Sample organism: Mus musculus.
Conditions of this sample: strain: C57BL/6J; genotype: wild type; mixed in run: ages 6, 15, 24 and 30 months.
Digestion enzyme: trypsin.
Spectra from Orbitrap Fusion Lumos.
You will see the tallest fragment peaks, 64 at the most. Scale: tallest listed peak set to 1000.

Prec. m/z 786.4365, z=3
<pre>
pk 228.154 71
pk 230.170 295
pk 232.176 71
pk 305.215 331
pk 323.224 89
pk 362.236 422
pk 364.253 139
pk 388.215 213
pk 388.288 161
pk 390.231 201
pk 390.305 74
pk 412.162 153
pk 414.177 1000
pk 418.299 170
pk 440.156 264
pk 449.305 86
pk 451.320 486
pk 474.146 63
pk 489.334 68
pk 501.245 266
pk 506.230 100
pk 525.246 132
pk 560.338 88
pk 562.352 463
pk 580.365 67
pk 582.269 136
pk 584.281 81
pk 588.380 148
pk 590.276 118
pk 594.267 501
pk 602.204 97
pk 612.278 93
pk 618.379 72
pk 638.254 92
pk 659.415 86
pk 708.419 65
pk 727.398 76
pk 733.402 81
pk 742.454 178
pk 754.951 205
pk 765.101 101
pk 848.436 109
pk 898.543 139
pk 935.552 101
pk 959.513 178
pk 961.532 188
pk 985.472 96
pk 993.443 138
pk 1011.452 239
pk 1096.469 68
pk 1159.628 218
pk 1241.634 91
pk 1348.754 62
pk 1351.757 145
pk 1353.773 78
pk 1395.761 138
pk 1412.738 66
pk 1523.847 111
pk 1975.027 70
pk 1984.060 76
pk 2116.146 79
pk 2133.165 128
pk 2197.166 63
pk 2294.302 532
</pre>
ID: (tmtpro)-LAEDDK(tmtpro)DGVM(ox)AHK(tmtpro)
Confidence: 0.90
Calculated mass: 2356.2878 Da
Precursor mass error: -0.1 ppm
Explained intensity: 20%
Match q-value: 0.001
Observed mass: 2356.288 Da
Order taken from the database: K6-D7, G8-M10
Peak labels:
tag ion 305.215
a1 390.305
b1 418.299
y1 451.320
b2 489.334
y2 588.380
b3 618.379
y3 659.415
b4 733.402
y4-64 742.454
p-64^3 765.101
b5 848.436
y6-64 898.543
b7 1395.761